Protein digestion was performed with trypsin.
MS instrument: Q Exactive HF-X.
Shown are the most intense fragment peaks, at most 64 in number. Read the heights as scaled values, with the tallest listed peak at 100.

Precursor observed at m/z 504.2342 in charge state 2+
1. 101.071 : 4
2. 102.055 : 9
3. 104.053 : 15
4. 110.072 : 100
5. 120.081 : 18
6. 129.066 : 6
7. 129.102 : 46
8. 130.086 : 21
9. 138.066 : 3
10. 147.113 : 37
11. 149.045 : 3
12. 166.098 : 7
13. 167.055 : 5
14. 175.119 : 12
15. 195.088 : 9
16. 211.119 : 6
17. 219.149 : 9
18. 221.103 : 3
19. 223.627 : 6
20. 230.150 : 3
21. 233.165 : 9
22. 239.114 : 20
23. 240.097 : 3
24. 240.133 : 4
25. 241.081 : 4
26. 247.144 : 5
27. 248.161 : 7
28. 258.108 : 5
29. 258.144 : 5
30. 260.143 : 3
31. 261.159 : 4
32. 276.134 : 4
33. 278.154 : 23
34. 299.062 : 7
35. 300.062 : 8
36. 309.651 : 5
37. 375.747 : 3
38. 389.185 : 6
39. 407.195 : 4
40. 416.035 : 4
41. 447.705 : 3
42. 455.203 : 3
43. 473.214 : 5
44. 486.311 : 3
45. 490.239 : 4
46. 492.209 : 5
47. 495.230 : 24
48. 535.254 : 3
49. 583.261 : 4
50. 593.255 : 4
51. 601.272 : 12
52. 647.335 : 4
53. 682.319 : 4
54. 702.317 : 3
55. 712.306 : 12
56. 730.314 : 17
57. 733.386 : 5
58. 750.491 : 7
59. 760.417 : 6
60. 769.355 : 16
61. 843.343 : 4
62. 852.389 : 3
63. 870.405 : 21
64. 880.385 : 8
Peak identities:
147.113,y1 +K
278.154,y2 +M
407.195,y3 +E
535.254,y4 +Q
682.319,y5 +F
769.355,y6 +S
870.405,y7 +T
239.114,b2 +HT
473.214,b4 +SF
601.272,b5 +Q
730.314,b6 +E
129.102,y1-H2O
130.086,y1-NH3
260.143,y2-H2O
389.185,y3-H2O
852.389,y7-H2O
221.103,b2-H2O
455.203,b4-H2O
583.261,b5-H2O
712.306,b6-H2O
843.343,b7-H2O
211.119,a2
702.317,a6
495.230,parent-H2O++
240.097,int QE-H2O
258.108,int QE
276.134,int FQ
492.209,int SFQE
101.071,Imm-Q
102.055,Imm-E
104.053,Imm-M
110.072,Imm-H
120.081,Imm-F
Rank 1: HTSFQEMK
Conf.: very high
Bonds covered: 7 of 7; Source protein: Sulfotransferase 1E1 (SULT1E1, P49888); Location: 225-232; Protein's organism: Homo sapiens; Observed mass: 1006.454 Da